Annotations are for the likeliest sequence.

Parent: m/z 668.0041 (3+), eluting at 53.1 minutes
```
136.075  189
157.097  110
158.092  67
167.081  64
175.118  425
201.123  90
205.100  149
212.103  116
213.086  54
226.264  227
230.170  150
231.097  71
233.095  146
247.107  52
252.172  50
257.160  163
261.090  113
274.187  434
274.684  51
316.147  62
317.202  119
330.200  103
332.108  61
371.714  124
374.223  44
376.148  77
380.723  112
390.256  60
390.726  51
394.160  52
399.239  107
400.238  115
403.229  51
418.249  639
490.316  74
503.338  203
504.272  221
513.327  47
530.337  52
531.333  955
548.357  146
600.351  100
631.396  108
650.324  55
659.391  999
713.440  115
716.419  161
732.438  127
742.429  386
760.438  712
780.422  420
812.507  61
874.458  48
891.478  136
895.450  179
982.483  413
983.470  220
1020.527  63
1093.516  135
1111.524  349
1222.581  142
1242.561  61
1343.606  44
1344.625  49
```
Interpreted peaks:
y1 +R	175.12
y2 +V	274.19
y3 +E	403.23
y4 +T	504.27
y6 +IY	780.42
y7 +D	895.45
y8 +S	982.48
y9 +E	1111.52
y10 +M	1242.56
y11 +T	1343.61
b1 +[TMT6plex]-S	317.20
b2 +T	418.25
b3 +L	531.33
b4 +Q	659.39
b5 +T	760.44
b6 +M	891.48
b7 +E	1020.53
b9 +SD	1222.58
y1-NH3	158.09
y2-NH3	257.16
y9-H2O	1093.52
b2-H2O	400.24
b3-H2O	513.33
b5-H2O	742.43
b6-NH3	874.46
a2	390.26
a3	503.34
a4	631.40
a5	732.44
internal TM-CO	205.10
internal TE-H2O	213.09
internal TE	231.10
internal TM	233.10
internal ME	261.09
internal SDI	316.15
internal ESD	332.11
internal YTE-H2O	376.15
internal YTE	394.16
imm Y	136.08
cleaved tag	230.17
Suggested sequence: [TMT6plex]-STLQTMESDIYTEVR (99%)
Mods: a TMT 6/10/11-plex tag on the N-terminus
Share of listed intensity explained: 79%
Bonds covered: 13 of 14
Protein match: Cytoskeleton-associated protein 4 (CKAP4, Q07065)
Measured neutral mass: 2000.990 Da

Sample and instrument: Organism: Homo sapiens. The sample: strain: SaOS-2; material: osteosarcoma cells; tmt mix: MST4 overexpression and empty vector control, three replicates each. The digestion used trypsin. These are HCD spectra acquired on Orbitrap Fusion.